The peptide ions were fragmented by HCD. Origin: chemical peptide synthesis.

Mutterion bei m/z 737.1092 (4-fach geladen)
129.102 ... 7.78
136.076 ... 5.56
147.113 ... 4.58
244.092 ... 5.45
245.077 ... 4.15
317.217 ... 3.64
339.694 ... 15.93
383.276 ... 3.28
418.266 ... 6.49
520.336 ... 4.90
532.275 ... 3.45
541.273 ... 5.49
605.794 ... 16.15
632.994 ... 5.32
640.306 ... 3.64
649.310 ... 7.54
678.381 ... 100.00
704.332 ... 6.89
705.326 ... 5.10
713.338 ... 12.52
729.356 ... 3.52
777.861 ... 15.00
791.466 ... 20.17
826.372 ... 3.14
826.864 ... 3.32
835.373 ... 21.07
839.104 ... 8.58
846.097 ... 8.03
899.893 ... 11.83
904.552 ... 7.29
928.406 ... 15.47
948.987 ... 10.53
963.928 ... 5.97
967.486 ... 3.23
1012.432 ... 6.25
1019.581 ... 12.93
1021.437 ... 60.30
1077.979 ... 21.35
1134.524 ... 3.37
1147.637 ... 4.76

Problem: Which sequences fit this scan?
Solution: RLIHSGSSENESQEDEGADLIPYTGLK
Chance of being right: 99%

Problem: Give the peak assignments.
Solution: 147.11 = y(1), 317.22 = y(3), 418.27 = y(4), 678.38 = y(6), 339.69 = y(6)^2, 791.47 = y(7), 904.55 = y(8), 1019.58 = y(9), 1147.64 = y(11), 383.28 = b(3), 520.34 = b(4), 967.49 = b(9), 541.27 = b(10)^2, 605.79 = b(11)^2, 649.31 = b(12)^2, 713.34 = b(13)^2, 777.86 = b(14)^2, 835.37 = b(15)^2, 899.89 = b(16)^2, 928.41 = b(17)^2, 963.93 = b(18)^2, 1021.44 = b(19)^2, 1077.98 = b(20)^2, 1134.52 = b(21)^2, 129.10 = y(1)-H2O, 640.31 = b(12)-H2O^2, 704.33 = b(13)-H2O^2, 826.37 = b(15)-H2O^2, 826.86 = b(15)-NH3^2, 1012.43 = b(19)-H2O^2, 244.09 = internal-EN, 245.08 = internal-ED, 532.28 = internal-PYTGL, 136.08 = imm(Y)

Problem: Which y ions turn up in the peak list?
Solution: y1, y3, y4, y6, y7, y8, y9 and y11.